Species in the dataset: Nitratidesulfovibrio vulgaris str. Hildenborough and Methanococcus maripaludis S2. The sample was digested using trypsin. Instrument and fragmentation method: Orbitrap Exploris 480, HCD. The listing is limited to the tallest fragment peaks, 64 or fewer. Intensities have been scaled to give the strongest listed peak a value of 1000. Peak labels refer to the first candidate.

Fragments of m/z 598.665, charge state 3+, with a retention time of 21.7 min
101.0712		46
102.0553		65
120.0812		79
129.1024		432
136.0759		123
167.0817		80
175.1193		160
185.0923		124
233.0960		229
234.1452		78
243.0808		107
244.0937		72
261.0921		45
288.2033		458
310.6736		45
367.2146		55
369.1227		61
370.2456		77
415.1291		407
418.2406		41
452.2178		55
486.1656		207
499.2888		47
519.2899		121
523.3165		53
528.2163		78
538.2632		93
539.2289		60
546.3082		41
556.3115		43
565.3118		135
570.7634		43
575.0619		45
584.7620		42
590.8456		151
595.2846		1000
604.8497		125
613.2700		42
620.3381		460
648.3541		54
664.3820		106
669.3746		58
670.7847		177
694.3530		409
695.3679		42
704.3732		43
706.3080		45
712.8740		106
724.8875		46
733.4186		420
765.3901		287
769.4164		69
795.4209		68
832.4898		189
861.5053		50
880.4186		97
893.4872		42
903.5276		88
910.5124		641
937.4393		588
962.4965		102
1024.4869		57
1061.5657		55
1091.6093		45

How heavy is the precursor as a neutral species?
Taking the proton mass 1.00728 off the m/z and then multiplying by 3 gives 1792.973 Da.

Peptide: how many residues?
Its length is 17 residues.

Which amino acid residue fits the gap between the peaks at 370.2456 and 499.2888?
Delta = 129.0432; match: glutamate (E) (residue mass 129.0426).

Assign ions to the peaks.
175.1193 → y1
418.2406 → y3
519.2899 → y4
620.3381 → y5
310.6736 → y5^2
733.4186 → y6
367.2146 → y6^2
832.4898 → y7
903.5276 → y8
1091.6093 → y10
546.3082 → y10^2
648.3541 → y12^2
712.8740 → y13^2
769.4164 → y14^2
370.2456 → b4
499.2888 → b5
556.3115 → b6
962.4965 → b10
1061.5657 → b11
120.0812 → b3-H2O^2
101.0712 → a2
102.0553 → imm. E

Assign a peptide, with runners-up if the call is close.
GAKLEGFSTAVITTKDR - high, 99%

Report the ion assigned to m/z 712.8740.
The identity of the m/z 712.8740 peak is y13^2: the last 13 residues (EGFSTAVITTKDR), charge 2+.

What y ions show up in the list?
y1, y3, y4, y5, y6, y7, y8, y10, y12, y13 and y14.

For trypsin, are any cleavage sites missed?
The number of missed sites is 2: after K3 and K15.

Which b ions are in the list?
b4, b5, b6, b10 and b11.